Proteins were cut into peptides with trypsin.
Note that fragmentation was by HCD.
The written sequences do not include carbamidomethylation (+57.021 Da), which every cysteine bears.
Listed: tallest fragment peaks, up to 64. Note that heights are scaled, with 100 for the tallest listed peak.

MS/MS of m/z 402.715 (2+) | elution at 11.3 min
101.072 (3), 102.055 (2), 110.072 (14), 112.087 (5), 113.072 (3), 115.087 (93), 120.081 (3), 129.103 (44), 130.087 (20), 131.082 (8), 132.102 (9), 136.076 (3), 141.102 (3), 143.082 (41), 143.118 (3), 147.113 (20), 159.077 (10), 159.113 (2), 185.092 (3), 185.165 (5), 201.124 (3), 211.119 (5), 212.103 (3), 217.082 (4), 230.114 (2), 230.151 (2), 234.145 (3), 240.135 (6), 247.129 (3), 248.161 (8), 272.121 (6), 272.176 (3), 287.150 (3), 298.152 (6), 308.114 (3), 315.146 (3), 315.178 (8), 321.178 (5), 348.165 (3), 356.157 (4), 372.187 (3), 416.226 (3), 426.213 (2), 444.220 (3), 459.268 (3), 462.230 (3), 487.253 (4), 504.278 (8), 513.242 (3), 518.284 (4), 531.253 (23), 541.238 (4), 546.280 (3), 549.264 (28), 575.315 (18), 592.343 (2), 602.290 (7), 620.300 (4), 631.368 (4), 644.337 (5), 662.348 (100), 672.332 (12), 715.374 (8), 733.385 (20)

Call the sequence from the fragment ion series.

Precursor: m/z 402.715; charge: 2+; neutral mass: 803.415 Da.

In the y series, reading runs from the C-terminus and begins at water plus a proton (19.018):
y1 132.102: +113.084 = L/I
y2 247.129: +115.027 = D
y4 504.278: +257.149 = maybe E + K, or R + T; order not shown
y5 575.315: +71.037 = A
y6 662.348: +87.033 = S
y7 733.385: +71.037 = A
Between the last y ion and the whole peptide (MH+): 71.04 = A

b ladder from the N-terminus, baseline proton = 1.007:
b2 143.082: +142.075 = perhaps A + A
b3 230.114: +87.032 = S

These steps get as far as AASA{257.149}DL, leaving the gaps open. Leu and Ile weigh the same, so both are written L.

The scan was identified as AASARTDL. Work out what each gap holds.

- RT: calculated 257.149, observed 257.149
Calculated mass 803.414 Da; observed 803.415 Da.

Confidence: 99%
Peak labels: y6 at 662.348, a2 at 115.087, b2 at 143.082, y7 at 733.385, y5 at 575.315, internal AS at 159.077, y1 at 132.102, y7-H2O at 715.374, y4 at 504.278, internal SAR at 315.178, internal AS-CO at 131.082, y6-H2O at 644.337, imm. R-NH3 at 112.087, internal TD at 217.082, y4-NH3 at 487.253, internal ARTD at 444.220, y2 at 247.129, b3-H2O at 212.103, internal SART at 416.226, b3 at 230.114